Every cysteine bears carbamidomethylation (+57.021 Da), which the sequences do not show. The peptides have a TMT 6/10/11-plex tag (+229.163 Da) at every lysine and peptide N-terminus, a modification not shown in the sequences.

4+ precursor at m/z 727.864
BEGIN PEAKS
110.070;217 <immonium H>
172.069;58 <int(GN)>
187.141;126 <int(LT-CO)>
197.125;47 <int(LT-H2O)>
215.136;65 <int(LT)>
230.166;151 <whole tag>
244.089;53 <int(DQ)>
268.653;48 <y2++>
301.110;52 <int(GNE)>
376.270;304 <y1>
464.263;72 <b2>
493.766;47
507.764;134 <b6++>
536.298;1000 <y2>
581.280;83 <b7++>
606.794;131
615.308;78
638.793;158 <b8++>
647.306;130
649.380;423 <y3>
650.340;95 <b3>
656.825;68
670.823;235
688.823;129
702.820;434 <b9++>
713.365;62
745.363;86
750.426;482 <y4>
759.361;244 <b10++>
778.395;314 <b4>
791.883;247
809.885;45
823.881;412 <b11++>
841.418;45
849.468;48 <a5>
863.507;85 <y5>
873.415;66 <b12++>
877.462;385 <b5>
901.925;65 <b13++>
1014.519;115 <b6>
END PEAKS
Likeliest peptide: AYWQVHM(ox)DQLEVGNELTLCK (99%)
Molecular formula: C123[13C]8H204N30[15N]2O38S2 | Theoretical neutral mass: 2907.4665 Da | Cleavages seen: 17 of 19 | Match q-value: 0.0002 | Precursor neutral mass: 2907.427 Da | Order not shown by the fragments: A1-Y2, N14-E15

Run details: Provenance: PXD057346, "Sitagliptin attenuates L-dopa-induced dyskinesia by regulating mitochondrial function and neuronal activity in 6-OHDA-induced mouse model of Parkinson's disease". Origin (species): Mus musculus. Experimental condition: run type: fraction series; material: striatum; mixed conditions: vehicle + L-dopa and sitagliptin + L-dopa; fraction: fraction 07. Proteins were proteolysed with trypsin. Spectra were acquired by HCD fragmentation; the instrument was Orbitrap Exploris 240.